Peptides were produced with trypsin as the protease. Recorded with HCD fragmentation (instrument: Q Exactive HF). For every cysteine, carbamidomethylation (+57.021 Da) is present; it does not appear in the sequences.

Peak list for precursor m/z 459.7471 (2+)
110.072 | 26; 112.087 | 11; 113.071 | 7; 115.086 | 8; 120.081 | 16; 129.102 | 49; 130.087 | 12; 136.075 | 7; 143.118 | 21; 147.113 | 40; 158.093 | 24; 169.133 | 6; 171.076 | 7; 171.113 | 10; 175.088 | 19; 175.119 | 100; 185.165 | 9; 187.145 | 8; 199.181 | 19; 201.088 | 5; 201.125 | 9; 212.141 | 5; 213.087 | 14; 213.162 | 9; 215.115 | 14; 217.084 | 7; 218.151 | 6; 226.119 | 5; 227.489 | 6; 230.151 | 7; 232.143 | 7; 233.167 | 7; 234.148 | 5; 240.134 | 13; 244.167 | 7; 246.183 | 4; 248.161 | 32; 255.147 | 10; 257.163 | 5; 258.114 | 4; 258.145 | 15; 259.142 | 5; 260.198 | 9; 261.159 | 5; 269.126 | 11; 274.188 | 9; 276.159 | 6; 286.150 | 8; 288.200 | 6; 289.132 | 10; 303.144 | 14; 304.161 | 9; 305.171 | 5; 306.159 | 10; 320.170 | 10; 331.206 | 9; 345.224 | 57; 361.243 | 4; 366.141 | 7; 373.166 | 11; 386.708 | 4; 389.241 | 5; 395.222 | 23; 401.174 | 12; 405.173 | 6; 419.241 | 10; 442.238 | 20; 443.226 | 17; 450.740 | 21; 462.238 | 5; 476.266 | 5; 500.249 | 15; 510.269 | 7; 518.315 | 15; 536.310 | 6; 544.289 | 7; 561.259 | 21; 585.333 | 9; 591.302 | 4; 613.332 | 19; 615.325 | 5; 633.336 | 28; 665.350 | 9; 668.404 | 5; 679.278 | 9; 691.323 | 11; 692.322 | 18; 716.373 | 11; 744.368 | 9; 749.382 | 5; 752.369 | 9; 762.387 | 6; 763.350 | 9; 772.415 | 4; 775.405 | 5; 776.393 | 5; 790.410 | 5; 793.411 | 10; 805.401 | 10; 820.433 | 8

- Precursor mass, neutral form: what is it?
  917.480 Da, found by subtracting 1.00728 from the m/z and multiplying the difference by 2.

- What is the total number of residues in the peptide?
  The peptide is 7 residues long.

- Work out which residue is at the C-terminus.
  Arginine, R.

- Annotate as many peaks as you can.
  175.119 is y1; 306.159 is y2; 419.241 is y3; 518.315 is y4; 633.336 is y5; 395.222 is y6++; 286.150 is b2; 401.174 is b3; 500.249 is b4; 613.332 is b5; 744.368 is b6; 158.093 is y1-NH3; 289.132 is y2-NH3; 615.325 is y5-H2O; 772.415 is y6-NH3; 386.708 is y6-NH3++; 269.126 is b2-NH3; 585.333 is a5; 716.373 is a6; 450.740 is prec-H2O++; 112.087 is imm. R-NH3

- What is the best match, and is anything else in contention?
  ERDVIMR
Estimated probability: 99%

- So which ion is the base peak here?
  Identity of m/z 175.119: y1 - the last residue (R), charge 1+.

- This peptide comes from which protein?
  Eukaryotic initiation factor 4A-I (EIF4A1, Q3SZ54), residues 310 to 316 (other genes whose proteins hold it: 1).

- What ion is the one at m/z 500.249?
  m/z 500.249 is labelled b4, which refers to the first 4 residues (ERDV), charge 1+.

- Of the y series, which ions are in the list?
  y1, y2, y3, y4, y5 and y6.